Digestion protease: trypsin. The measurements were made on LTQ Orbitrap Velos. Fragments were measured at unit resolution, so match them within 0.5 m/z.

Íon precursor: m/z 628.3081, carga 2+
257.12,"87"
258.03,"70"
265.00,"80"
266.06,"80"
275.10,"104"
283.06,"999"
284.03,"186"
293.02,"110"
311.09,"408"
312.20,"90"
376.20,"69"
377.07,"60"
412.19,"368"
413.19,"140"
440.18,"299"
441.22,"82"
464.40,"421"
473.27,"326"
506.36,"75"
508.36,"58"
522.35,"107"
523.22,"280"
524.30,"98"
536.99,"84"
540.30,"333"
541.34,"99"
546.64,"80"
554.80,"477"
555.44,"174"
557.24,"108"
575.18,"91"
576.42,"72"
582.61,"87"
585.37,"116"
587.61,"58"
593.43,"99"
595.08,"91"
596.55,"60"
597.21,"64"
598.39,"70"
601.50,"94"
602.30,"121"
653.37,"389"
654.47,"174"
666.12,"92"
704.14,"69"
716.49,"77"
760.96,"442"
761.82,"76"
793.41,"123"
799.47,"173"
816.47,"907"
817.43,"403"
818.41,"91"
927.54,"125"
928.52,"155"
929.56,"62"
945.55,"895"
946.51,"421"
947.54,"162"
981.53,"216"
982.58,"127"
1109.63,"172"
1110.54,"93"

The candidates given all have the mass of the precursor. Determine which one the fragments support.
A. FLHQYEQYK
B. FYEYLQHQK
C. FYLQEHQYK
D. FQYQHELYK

B, peptide FYEYLQHQK. Count of matched b and y ions: 7 for A, 14 for B, 10 for C and 7 for D.

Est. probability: 0.99
Assignments:
ion	m/z
y2	275.10
y4	540.30
y5	653.37
y6	816.47
y7	945.55
y7^2	473.27
y8^2	554.80
b2	311.09
b3	440.18
b5	716.49
b7	981.53
b8	1109.63
y2-18	257.12
y4-17	523.22
a2	283.06
y3 or a3	412.19
b3 M+1	441.22
y4-17 M+1	524.30
y4 M+1	541.34
y5 M+1	654.47
y6 M+1	817.43
y7 M+1	946.51
b7 M+1	982.58
b8 M+1	1110.54